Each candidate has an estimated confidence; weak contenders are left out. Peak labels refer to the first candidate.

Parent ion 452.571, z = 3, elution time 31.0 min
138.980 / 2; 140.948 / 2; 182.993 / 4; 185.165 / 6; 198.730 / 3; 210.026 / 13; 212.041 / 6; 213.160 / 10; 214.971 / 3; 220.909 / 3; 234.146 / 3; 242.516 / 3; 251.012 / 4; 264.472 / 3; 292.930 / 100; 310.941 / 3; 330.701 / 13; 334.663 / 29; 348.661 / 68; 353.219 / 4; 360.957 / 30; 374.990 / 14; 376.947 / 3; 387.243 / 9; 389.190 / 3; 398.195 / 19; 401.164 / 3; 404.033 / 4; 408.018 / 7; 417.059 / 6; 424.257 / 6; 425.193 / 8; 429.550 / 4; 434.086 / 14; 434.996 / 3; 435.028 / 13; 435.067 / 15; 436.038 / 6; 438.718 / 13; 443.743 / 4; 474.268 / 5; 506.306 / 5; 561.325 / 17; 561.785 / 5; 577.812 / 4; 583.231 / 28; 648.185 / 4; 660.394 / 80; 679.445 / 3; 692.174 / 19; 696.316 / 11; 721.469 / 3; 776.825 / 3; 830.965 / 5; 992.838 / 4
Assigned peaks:
- y2, 234.146
- y5, 561.325
- y6, 660.394
- y6^2+, 330.701
- y7^2+, 387.243
- b5, 583.231
- b6, 696.316
- b6^2+, 348.661
- b7^2+, 398.195
- b10^2+, 561.785
- b7-18^2+, 389.190
What it could be:
- HMAQDIVDLVSK | 0.90
PTMs: none | Calculated mass: 1354.6915 Da | Intensity explained: 39% | Backbone bonds with an ion: 4 of 11 | From protein: Aerobic glycerol-3-phosphate dehydrogenase (glpD, Q99UH2) | Residues: 381-392 | Organism: Staphylococcus aureus | Precursor neutral mass: 1354.691 Da | Stretches of unproven order: H1-D5, D8-V10, S11-K12

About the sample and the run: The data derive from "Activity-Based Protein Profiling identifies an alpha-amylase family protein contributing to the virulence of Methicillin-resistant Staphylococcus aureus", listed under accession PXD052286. The sample was sourced from Staphylococcus aureus. Sample details: strain: USA300 JE2; material: cells; medium: tryptic soy agar with 100 mM MgCl2; time: 24 h growth; extract: streptavidin enrichment of probe-labelled proteins. Protease for the digest: trypsin. How were the spectra acquired? On LTQ Orbitrap, using CID.